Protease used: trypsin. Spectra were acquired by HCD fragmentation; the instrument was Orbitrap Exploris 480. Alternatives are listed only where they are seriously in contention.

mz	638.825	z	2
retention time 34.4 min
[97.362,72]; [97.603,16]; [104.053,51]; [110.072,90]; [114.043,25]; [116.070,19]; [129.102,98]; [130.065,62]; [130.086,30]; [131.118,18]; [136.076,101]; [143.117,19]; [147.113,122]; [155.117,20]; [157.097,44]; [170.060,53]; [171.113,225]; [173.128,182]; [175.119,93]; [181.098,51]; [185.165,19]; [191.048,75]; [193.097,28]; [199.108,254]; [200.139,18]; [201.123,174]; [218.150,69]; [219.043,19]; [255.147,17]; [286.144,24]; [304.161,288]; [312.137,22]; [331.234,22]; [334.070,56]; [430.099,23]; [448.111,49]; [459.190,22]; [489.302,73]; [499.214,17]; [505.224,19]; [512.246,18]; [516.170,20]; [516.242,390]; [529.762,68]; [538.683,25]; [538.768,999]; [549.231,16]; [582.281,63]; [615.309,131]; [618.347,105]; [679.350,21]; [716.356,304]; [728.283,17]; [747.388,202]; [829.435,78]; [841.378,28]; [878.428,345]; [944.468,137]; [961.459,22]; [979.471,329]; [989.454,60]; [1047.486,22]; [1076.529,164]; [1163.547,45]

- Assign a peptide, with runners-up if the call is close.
  1. LSPTMEEGTLAK (confidence 0.99)

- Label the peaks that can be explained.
    538.768 y10++
  878.428 y8
  979.471 y9
  199.108 internal-PT
  171.113 internal-PT-CO
  747.388 y7
  173.128 a2
  201.123 b2
  1076.529 y10
  147.113 y1
  618.347 y6
  129.102 y1-H2O
  489.302 y5
  218.150 y2
  529.762 y10-H2O++
  582.281 y11++
  181.098 internal-PT-H2O
  104.053 imm. M
  130.086 y1-NH3
  331.234 y3
  961.459 y9-H2O
  459.190 internal-PTME
  200.139 y2-H2O

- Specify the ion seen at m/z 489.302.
  That peak, m/z 489.302, is y5: the last 5 residues (GTLAK), charge 1+.

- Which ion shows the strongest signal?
  The annotation at m/z 538.768 is y10++, which stands for the last 10 residues (PTMEEGTLAK), charge 2+.

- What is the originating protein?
  Pyruvate dehydrogenase E1 component subunit beta (Pden_3891, A1B8W3), residues 10 to 21 (not unique: other genes encoding it, 1).